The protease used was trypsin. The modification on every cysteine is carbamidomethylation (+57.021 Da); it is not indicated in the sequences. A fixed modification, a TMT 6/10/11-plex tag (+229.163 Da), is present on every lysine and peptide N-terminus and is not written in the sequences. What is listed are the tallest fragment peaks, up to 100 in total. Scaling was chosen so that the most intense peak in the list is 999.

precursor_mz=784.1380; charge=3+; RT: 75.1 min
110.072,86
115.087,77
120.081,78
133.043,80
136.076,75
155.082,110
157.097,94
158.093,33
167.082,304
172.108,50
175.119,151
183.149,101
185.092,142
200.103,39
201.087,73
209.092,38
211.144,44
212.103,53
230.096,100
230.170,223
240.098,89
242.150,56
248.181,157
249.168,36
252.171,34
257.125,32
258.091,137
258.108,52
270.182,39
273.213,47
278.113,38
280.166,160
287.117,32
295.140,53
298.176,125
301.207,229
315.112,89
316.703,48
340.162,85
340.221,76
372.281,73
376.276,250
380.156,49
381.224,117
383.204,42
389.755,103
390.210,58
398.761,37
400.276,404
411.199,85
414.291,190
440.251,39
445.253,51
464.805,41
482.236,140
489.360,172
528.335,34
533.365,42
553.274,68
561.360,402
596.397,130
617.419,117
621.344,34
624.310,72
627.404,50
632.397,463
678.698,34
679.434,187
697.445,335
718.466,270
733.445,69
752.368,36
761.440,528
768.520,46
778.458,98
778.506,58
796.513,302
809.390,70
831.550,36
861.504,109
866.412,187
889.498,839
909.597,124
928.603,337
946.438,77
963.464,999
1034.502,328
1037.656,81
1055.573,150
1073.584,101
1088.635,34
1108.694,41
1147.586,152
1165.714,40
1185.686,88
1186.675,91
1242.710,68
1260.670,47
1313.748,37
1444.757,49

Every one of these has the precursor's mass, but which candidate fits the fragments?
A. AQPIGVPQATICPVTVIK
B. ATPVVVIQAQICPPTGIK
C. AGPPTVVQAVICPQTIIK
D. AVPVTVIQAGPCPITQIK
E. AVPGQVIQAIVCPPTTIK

D fits best.

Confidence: very high
Annotation: {"133.043": "immonium C(cam)", "230.170": "intact tag", "257.125": "int. QAG", "273.213": "a1", "280.166": "int. PVT-H2O", "298.176": "int. PVT", "301.207": "b1", "315.112": "int. GPC", "372.281": "a2", "376.276": "y1", "400.276": "b2", "440.251": "int. PITQ", "464.805": "y6++", "489.360": "y2", "596.397": "b4", "617.419": "y3", "679.434": "b5-H2O", "697.445": "b5", "718.466": "y4", "768.520": "a6", "778.458": "parent-NH3+++", "778.506": "b6-H2O", "796.513": "b6", "831.550": "y5", "909.597": "b7", "928.603": "y6", "1037.656": "b8", "1088.635": "y7", "1108.694": "b9", "1165.714": "b10", "1185.686": "y8", "1242.710": "y9", "1313.748": "y10"}